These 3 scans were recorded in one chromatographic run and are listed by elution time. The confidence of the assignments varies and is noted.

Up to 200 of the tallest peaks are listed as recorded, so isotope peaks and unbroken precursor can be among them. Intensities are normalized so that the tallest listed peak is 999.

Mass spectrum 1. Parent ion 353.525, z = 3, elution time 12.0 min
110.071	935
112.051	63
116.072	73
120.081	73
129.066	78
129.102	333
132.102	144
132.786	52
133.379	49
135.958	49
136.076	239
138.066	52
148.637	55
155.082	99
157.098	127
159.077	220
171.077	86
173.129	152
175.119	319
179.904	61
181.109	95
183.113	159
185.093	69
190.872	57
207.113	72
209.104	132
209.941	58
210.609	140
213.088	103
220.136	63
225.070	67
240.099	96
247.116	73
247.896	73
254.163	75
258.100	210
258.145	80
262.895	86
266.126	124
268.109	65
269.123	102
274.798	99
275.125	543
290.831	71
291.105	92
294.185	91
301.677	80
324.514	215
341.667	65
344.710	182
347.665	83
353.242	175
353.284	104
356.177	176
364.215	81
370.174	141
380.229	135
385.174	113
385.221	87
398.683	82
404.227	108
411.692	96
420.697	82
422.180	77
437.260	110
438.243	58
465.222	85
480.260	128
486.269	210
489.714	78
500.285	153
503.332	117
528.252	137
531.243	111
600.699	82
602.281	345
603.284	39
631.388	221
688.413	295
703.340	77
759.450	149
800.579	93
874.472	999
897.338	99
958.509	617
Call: SPDAGGAKRVT - 98%
Neutral mass: 1057.553 Da
Fragment matches: 874.472 y9, 688.413 y7, 631.388 y6, 324.514 y10^3, 486.269 y10^2, 344.710 y7^2, 759.450 y8, 380.229 y8^2, 157.098 a2, 503.332 y4, 185.093 b2

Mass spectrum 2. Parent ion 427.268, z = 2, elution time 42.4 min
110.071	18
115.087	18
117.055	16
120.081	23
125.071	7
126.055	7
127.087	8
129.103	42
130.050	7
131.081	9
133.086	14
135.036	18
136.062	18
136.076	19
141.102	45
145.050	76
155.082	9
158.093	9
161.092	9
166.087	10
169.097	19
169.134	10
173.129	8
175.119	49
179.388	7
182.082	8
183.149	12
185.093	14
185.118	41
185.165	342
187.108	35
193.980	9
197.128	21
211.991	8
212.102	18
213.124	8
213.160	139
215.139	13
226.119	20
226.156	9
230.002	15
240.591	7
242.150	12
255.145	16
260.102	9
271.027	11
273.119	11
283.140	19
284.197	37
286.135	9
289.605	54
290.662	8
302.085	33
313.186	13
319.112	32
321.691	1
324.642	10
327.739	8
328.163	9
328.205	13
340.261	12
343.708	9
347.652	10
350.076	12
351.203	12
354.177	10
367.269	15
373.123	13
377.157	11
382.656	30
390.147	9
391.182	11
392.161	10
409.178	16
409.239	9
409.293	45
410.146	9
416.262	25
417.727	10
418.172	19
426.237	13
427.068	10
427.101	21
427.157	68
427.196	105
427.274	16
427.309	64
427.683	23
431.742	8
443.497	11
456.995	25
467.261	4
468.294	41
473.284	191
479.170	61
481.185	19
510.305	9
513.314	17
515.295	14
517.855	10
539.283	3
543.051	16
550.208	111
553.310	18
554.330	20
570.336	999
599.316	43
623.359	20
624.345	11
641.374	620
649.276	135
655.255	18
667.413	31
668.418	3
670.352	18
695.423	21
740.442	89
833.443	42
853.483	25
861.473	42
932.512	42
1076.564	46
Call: IVAPGGALR - 98%
From protein: E3 SUMO-protein ligase PIAS3 (PIAS3, Q9Y6X2); Taxon: Homo sapiens; Neutral mass: 852.521 Da
Fragment matches: 570.336 y6, 641.374 y7, 185.165 a2, 473.284 y5, 213.160 b2, 740.442 y8, 175.119 y1, 141.102 int. AP-28, 284.197 b3, 416.262 y4, 226.119 int. APG, 169.097 int. AP, 283.140 int. APGG, 212.102 int. PGG, 553.310 y6-17, 242.150 int. GAL, 624.345 y7-17, 155.082 int. PG, 158.093 y1-17, 127.087 int. PG-28

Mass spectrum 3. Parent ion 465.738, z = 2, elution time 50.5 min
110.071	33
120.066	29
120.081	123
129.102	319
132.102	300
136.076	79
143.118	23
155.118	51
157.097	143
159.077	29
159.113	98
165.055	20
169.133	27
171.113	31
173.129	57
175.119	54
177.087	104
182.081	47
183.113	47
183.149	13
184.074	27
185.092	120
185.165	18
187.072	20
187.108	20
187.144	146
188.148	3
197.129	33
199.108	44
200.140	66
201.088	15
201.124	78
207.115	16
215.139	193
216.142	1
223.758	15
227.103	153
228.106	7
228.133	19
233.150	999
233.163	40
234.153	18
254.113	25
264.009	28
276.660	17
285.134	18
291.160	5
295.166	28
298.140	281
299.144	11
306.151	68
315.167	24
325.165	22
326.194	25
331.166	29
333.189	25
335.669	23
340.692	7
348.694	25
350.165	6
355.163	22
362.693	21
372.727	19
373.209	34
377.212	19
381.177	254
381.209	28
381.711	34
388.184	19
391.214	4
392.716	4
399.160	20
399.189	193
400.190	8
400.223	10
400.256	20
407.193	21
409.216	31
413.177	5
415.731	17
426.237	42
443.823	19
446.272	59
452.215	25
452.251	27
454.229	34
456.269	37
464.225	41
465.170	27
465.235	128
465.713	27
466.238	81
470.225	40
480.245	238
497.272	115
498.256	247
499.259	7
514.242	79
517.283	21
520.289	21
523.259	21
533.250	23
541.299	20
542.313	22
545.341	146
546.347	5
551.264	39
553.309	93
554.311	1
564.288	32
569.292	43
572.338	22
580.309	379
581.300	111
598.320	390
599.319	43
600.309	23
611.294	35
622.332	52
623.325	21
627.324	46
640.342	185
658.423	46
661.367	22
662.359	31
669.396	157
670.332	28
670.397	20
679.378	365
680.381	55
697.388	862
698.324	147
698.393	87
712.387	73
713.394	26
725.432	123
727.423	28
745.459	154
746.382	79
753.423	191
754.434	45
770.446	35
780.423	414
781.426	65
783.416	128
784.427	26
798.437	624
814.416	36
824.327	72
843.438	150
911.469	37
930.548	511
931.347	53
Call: SPSAAHFIT - 50% / anything else - 50%
Neutral mass: 929.461 Da
Fragment matches: 233.150 y2, 215.139 y2-18, 843.438 y8, 698.324 b7, 157.097 a2, 120.081 immonium F, 185.092 b2, 746.382 y7, 551.264 b6, 110.071 immonium H, 120.066 y1, 670.332 a7, 254.113 b3-18, 533.250 b6-18, 517.283 y4, 523.259 a6, 234.153 y2 M+1, 216.142 y2-18 M+1

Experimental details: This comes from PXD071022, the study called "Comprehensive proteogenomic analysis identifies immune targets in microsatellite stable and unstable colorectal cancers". Species: Homo sapiens. The sample: material: primary tumor tissue (colon); clinical group: colorectal adenocarcinoma; extract: HLA class I peptides (W6/32 immunoprecipitation). No protease step here; the peptides were measured undigested. Instrument for these spectra: Orbitrap Ascend.